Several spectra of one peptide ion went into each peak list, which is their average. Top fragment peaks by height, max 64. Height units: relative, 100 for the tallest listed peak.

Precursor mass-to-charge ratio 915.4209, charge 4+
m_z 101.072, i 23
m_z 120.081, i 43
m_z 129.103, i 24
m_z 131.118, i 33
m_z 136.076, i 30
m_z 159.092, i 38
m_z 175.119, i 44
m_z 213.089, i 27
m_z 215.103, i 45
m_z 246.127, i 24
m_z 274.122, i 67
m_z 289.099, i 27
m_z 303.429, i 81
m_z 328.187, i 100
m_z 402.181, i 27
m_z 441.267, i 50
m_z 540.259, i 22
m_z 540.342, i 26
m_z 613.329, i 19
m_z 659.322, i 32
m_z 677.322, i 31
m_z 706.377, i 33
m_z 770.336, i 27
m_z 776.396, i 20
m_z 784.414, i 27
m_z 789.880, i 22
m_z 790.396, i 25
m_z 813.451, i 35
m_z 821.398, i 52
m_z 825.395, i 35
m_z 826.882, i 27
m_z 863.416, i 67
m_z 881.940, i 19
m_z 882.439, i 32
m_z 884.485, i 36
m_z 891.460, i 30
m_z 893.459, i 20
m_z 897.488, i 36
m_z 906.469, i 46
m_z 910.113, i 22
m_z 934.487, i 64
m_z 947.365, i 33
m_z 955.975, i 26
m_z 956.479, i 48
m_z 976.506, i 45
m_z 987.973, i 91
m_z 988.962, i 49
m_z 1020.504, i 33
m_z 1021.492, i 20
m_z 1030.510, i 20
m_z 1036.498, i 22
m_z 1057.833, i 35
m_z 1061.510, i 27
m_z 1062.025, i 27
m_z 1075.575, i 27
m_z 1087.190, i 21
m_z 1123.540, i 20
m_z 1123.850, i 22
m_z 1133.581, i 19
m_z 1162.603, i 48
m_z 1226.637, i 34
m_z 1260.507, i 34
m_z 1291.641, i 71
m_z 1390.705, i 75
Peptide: IC(+57.02)QSPTEEDKYWFPDIAGSDWLETLHFAM(+15.99)R
ID confidence: 0.90
Could also be: none in contention
PTMs: carbamidomethylation on C2 and oxidation on M29 | Protein's organism: Escherichia coli | Order taken from the database: I1-C2, S4-W12, P14-D15, G18-W21, F27-M29
Peak identities:
m_z 101.072, i 23, id imm. Q
m_z 120.081, i 43, id imm. F
m_z 129.103, i 24, id ?
m_z 131.118, i 33, id ?
m_z 136.076, i 30, id imm. Y
m_z 159.092, i 38, id imm. W
m_z 175.119, i 44, id y1
m_z 213.089, i 27, id ?
m_z 215.103, i 45, id ?
m_z 246.127, i 24, id a2
m_z 274.122, i 67, id b2
m_z 289.099, i 27, id ?
m_z 303.429, i 81, id ?
m_z 328.187, i 100, id ?
m_z 402.181, i 27, id b3
m_z 441.267, i 50, id ?
m_z 540.259, i 22, id y4
m_z 540.342, i 26, id ?
m_z 613.329, i 19, id y5-CH4SO
m_z 659.322, i 32, id ?
m_z 677.322, i 31, id y5
m_z 706.377, i 33, id ?
m_z 770.336, i 27, id ?
m_z 776.396, i 20, id ?
m_z 784.414, i 27, id ?
m_z 789.880, i 22, id y13^2
m_z 790.396, i 25, id y6
m_z 813.451, i 35, id ?
m_z 821.398, i 52, id ?
m_z 825.395, i 35, id y14^2
m_z 826.882, i 27, id ?
m_z 863.416, i 67, id ?
m_z 881.940, i 19, id y15^2
m_z 882.439, i 32, id y15^2+i
m_z 884.485, i 36, id ?
m_z 891.460, i 30, id y7
m_z 893.459, i 20, id ?
m_z 897.488, i 36, id ?
m_z 906.469, i 46, id ?
m_z 910.113, i 22, id ?
m_z 934.487, i 64, id ?
m_z 947.365, i 33, id ?
m_z 955.975, i 26, id y17-CH4SO^2
m_z 956.479, i 48, id y17-CH4SO^2+i
m_z 976.506, i 45, id ?
m_z 987.973, i 91, id y17^2
m_z 988.962, i 49, id ?
m_z 1020.504, i 33, id y8
m_z 1021.492, i 20, id y8+i
m_z 1030.510, i 20, id ?
m_z 1036.498, i 22, id ?
m_z 1057.833, i 35, id ?
m_z 1061.510, i 27, id y18^2
m_z 1062.025, i 27, id y18^2+i
m_z 1075.575, i 27, id ?
m_z 1087.190, i 21, id ?
m_z 1123.540, i 20, id ?
m_z 1123.850, i 22, id ?
m_z 1133.581, i 19, id y9
m_z 1162.603, i 48, id ?
m_z 1226.637, i 34, id ?
m_z 1260.507, i 34, id ?
m_z 1291.641, i 71, id y21-NH3^2
m_z 1390.705, i 75, id ?

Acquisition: Sample organism: Escherichia coli. Precursors were fragmented using HCD.